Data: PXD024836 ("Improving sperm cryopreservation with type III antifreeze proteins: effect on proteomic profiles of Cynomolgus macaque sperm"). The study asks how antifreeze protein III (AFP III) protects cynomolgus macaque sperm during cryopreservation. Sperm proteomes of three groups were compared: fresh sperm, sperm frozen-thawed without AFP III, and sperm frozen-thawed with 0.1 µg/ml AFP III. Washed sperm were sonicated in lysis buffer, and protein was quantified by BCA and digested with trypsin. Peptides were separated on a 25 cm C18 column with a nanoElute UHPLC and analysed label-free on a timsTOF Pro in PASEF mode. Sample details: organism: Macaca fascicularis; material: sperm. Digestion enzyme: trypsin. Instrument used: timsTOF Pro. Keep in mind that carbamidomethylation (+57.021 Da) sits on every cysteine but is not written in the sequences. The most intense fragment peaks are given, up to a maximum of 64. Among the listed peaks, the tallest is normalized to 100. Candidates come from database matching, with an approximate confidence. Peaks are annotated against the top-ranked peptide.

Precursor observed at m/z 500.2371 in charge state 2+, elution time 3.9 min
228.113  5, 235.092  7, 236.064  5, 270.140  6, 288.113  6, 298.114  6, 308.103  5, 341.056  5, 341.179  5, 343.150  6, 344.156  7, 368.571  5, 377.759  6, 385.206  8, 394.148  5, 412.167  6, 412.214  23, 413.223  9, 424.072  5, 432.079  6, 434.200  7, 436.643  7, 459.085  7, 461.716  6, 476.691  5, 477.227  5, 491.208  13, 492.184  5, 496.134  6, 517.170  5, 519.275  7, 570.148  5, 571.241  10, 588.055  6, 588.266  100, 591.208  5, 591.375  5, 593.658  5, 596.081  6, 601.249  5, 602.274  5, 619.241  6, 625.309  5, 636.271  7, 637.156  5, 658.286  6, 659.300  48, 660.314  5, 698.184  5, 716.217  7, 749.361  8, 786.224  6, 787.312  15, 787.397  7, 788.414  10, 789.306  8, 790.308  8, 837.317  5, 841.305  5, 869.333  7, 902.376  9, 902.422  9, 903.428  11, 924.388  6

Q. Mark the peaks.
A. 588.266 y6; 659.300 y7; 787.397 y8; 902.422 y9; 341.179 b3; 412.214 b4; 571.241 y6-NH3

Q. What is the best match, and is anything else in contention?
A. PDKAPGSGDR [90%]

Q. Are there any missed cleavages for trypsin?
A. 1 found, after K3.

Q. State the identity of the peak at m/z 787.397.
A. m/z 787.397 is due to y8, that is, the last 8 residues (KAPGSGDR), charge 1+.

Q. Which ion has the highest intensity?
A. Ion y6 is the peak at m/z 588.266: the last 6 residues (PGSGDR), charge 1+.

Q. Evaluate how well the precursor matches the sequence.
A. The computed m/z is 500.2463; the error is therefore -18.5 ppm.